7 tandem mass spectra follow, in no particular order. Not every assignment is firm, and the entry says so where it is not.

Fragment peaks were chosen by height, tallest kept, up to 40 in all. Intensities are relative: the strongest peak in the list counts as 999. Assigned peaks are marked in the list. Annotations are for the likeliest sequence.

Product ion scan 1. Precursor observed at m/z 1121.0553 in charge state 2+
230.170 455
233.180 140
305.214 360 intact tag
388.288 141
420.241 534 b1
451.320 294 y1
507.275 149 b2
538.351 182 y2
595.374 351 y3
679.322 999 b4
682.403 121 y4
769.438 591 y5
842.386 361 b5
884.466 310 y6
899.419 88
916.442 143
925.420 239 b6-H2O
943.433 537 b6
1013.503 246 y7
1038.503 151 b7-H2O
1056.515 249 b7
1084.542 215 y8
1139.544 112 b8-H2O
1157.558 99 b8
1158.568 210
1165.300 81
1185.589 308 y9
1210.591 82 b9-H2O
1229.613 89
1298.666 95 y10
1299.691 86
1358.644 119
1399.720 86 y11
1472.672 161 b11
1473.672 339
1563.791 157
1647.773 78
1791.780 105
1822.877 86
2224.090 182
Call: [TMTpro]-DSGDYTITAEN[Deamidated]SSGSK[TMTpro], 99%
Molecular formula: C81[13C]14H151N19[15N]4O38 | Calculated mass: 2240.0941 Da | Bond coverage: 14 of 15 | Source protein: Titin (Ttn, A2ASS6) | Protein positions: 21151-21166 | Species: Mus musculus

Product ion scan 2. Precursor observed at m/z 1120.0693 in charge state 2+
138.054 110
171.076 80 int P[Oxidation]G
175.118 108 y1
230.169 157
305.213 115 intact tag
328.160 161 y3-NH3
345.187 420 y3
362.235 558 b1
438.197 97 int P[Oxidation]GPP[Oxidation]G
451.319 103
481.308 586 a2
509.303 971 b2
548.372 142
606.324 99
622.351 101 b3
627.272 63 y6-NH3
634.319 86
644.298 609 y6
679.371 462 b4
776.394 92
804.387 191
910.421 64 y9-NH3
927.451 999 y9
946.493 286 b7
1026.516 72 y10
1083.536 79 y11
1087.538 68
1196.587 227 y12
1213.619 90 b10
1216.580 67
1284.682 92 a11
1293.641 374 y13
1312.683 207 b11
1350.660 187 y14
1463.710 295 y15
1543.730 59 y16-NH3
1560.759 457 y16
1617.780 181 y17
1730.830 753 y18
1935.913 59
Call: [TMTpro]-GFP[Oxidation]GPP[Oxidation]GPP[Oxidation]GVP[Oxidation]GLP[Oxidation]GEP[Oxidation]GR, 75%

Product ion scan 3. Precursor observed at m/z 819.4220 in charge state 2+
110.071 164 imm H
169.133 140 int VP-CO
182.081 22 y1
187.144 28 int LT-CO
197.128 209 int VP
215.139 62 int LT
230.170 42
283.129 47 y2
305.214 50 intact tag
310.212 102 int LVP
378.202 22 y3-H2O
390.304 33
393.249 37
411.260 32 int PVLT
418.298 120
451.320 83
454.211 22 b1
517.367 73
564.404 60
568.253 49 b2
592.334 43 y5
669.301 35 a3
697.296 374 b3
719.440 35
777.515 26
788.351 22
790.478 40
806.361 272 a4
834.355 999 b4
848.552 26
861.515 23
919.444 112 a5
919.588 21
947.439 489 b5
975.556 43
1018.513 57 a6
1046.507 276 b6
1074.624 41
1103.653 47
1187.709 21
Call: [+304.2071]-C[+45.9877]NEHLVPVLTY, 90%
Source protein: Titin (Ttn, A2ASS6) | Protein positions: 16418-16428 | Species: Mus musculus

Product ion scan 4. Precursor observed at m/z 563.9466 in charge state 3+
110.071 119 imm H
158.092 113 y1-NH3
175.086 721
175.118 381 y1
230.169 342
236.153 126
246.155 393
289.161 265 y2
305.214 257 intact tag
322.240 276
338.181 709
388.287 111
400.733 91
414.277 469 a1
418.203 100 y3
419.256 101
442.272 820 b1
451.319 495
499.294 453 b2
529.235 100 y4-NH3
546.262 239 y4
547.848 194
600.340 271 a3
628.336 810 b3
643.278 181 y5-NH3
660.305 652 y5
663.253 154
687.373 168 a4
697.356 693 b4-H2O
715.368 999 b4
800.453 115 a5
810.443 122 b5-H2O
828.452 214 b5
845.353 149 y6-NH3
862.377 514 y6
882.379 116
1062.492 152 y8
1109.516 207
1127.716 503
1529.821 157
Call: [TMTpro]-HGESLW[Oxidation]NQENR, 90%
Molecular formula: C65[13C]7H109N21[15N]2O24 | Calculated mass: 1688.8191 Da | Bond coverage: 10 of 10 | Source protein: Phosphoglycerate mutase 2 (Pgam2, O70250) | Protein positions: 11-21 | Species: Mus musculus

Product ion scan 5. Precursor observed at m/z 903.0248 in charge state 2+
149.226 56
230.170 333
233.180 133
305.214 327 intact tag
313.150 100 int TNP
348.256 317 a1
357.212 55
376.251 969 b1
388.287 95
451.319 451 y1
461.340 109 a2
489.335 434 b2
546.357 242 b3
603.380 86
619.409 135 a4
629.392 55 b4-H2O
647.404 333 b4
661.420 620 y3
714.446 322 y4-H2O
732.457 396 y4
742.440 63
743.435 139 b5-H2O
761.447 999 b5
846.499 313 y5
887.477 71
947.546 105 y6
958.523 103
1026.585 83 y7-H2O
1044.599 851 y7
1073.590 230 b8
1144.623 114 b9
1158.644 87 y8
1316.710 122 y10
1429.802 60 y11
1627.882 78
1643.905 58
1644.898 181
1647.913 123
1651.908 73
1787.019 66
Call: [TMTpro]-ALGTNPTNAE[Dehydrated]VK[TMTpro], 90%
Molecular formula: C67[13C]14H135N17[15N]4O24 | Calculated mass: 1804.0340 Da | Bond coverage: 10 of 11 | Source protein: Myosin light chain 1/3, skeletal muscle isoform (Myl1, P05977) | Protein positions: 75-86 | Species: Mus musculus

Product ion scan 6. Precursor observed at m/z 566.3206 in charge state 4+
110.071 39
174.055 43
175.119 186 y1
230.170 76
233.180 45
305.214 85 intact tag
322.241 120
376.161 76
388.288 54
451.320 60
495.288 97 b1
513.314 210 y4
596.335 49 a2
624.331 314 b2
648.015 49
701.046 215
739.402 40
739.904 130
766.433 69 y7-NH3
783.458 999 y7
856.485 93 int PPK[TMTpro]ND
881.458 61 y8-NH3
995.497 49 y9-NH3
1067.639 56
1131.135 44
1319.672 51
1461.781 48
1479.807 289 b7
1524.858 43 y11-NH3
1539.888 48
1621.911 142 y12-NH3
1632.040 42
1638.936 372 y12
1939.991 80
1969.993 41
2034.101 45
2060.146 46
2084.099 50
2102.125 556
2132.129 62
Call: [TMTpro]-W[Trp->Kynurenin]EPPK[TMTpro]NDGGRPIQR, 40%

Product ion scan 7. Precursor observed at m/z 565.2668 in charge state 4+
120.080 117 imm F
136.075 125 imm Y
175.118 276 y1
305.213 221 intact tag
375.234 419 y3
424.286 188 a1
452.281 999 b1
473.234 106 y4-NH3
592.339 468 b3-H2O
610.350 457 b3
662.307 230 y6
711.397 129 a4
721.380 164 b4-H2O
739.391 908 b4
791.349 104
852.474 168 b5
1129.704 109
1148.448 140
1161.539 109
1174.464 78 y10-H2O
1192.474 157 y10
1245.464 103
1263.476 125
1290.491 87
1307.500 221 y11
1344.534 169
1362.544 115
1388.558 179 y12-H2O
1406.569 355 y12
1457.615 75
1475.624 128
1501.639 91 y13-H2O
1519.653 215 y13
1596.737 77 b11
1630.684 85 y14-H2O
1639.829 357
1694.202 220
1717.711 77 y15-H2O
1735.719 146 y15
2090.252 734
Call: [TMTpro]-FASEIVDTVYEDGDSIR with a calcium ion in place of two protons (+37.947 Da); the site is not settled, 90%
Source protein: Collagen alpha-3(VI) chain (Col6a3, E9PWQ3) | Protein positions: 1658-1674 | Species: Mus musculus

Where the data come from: The sample was prepared from Mus musculus. The peptides come from proteins digested with trypsin. Acquisition was done on Orbitrap Fusion Lumos.